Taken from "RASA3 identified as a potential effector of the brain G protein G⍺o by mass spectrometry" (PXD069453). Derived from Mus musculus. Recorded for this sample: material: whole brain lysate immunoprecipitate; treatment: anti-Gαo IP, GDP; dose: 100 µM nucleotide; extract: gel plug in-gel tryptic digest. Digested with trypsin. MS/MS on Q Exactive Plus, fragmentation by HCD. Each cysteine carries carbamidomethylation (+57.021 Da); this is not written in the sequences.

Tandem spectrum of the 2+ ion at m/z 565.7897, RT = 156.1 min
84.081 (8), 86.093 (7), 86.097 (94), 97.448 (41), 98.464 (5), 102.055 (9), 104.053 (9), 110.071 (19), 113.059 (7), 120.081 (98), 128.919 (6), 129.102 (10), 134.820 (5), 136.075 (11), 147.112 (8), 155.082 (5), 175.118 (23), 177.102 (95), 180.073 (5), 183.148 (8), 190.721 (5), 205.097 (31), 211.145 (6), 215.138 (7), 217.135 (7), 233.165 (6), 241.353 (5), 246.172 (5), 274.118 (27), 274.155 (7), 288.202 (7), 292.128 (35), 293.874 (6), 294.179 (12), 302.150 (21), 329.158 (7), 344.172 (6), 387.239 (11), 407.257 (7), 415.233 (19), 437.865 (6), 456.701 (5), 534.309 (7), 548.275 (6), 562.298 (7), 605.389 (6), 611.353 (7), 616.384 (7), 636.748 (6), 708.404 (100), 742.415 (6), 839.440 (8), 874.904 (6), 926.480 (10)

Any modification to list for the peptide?
No modification to report.

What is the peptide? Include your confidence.
GFSMPGFLFK
Probability: 99%

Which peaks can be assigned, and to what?
imm. K-17 84.081, imm. L/I 86.097, imm. M 104.053, imm. F 120.081, y1-18 129.102, y1 147.112, int. PG 155.082, a2 177.102, b2 205.097, b3-18 274.118, b3 292.128, y2 294.179, int. PGF 302.150, int. PGFL 415.233, int. PGFLF 562.298, y5 611.353, y6 708.404, y7 839.440, y8 926.480

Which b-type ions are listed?
b2 and b3.

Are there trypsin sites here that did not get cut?
No site was missed.

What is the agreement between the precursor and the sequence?
The deviation from the calculated m/z of 565.7888 is +1.6 ppm.